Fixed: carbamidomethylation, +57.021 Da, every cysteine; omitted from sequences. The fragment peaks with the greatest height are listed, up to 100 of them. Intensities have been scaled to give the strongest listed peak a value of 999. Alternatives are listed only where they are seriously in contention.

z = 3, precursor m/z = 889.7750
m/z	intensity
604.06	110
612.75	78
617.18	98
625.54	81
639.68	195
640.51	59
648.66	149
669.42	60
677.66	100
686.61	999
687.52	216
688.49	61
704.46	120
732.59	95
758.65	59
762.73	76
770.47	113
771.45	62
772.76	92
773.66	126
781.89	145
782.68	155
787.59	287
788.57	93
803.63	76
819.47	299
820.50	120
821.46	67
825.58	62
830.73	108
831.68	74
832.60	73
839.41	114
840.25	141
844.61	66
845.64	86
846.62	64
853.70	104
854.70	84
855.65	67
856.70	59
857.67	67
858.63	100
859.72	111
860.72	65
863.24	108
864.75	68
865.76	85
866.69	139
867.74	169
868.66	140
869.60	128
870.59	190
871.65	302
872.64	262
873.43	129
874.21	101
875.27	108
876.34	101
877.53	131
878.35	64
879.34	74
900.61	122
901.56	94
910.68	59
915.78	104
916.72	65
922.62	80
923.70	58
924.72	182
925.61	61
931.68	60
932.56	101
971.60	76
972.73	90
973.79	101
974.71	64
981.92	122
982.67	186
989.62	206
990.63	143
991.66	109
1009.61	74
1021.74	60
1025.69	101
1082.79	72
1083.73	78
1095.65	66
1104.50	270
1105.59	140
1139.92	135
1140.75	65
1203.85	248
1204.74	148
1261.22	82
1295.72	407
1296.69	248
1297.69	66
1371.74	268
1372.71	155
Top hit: LGFAIAHALDNTAPAVDGIDSDLQN(deam)K
P(correct): 25%
Not ruled out: LGFAIAHALDN(deam)TAPAVDGIDSDLQNK 20%; LGFAIAHALDNTAPAVDGIDSDLQ(deam)NK 20%; LGFAIAHALDNTAPAVDGIDSDLQNK at M+1 10%
Precursor neutral mass: 2666.303 Da
Ion assignments, taking the likeliest candidate:
ion	m/z
y13 2+	686.61
b10	1009.61
b13	1295.72
b13 2+	648.66
b15 2+	732.59
b19 2+	924.72
b21 2+	1025.69
b23 2+	1139.92
b24 2+	1203.85
b25 2+	1261.22
b13 M+1	1296.69

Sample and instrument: The protease used was trypsin. These spectra were measured on LTQ Orbitrap Velos. Fragments were measured at unit resolution, so match them within 0.5 m/z.